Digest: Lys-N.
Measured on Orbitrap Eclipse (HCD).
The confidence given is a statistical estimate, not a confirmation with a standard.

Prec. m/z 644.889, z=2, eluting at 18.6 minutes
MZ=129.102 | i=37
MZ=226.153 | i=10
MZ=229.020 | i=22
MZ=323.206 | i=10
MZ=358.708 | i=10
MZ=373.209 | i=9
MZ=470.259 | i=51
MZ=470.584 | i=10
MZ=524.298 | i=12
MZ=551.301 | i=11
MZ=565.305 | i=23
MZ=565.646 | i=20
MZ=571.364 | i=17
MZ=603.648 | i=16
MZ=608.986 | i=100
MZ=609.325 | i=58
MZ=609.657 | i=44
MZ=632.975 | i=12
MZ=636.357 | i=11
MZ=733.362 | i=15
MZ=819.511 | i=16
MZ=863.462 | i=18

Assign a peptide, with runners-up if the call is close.
#1 KLLAHQKPPKE: 99%

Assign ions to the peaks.
323.206,int KPP
373.209,y3
470.259,y4
524.298,y9 2+
571.364,b10 2+
819.511,b7
863.462,y7